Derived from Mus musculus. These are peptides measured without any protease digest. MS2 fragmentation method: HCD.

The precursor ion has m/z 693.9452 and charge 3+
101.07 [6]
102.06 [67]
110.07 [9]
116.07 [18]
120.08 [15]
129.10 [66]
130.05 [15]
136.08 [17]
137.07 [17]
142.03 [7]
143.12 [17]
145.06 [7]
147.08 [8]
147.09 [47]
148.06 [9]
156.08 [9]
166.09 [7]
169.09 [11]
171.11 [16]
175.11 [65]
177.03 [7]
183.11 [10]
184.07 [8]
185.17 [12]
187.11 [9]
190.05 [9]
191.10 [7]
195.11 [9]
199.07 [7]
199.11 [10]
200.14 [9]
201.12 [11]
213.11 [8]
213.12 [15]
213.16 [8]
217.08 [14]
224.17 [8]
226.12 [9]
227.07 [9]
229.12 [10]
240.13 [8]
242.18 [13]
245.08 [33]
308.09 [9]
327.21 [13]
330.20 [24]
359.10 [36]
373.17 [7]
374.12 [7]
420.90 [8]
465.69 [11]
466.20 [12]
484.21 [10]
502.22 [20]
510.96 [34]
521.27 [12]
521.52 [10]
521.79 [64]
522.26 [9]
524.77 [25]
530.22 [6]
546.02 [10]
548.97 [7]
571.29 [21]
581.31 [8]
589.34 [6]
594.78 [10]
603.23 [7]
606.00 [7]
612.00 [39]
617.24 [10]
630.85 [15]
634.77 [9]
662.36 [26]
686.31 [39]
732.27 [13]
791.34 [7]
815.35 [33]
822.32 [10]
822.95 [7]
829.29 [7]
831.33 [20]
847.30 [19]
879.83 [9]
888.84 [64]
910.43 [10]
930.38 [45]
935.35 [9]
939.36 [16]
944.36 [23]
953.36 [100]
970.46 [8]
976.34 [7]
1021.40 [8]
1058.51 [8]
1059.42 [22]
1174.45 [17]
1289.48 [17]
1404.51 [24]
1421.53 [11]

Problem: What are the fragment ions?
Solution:
175.11	y(2) +VG
791.34	y(7)
1021.40	y(9) +DD
171.11	b(2) +AV
327.21	b(3) +R
571.29	b(5) +ED
686.31	b(6) +D
815.35	b(7) +E
930.38	b(8) +D
465.69	b(8)^2+
1059.42	b(9) +E
530.22	b(9)^2+
1174.45	b(10) +D
1289.48	b(11) +D
1404.51	b(12) +D
831.33	b(14)^2+ +KE
888.84	b(15)^2+ +D
953.36	b(16)^2+ +E
822.32	b(14)-18^2+
879.83	b(15)-18^2+
944.36	b(16)-18^2+
143.12	a(2)
373.17	int DKE
374.12	int EDE
502.22	int KEDE
102.06	immonium E
466.20	b(8)^2+ isotope

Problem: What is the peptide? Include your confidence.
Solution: AVREDDEDEDDDKEDEVG (99%)

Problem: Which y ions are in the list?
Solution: y2, y7 and y9.

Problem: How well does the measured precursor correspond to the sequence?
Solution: Taking 693.9418 as the calculated m/z, the error equals +4.9 ppm.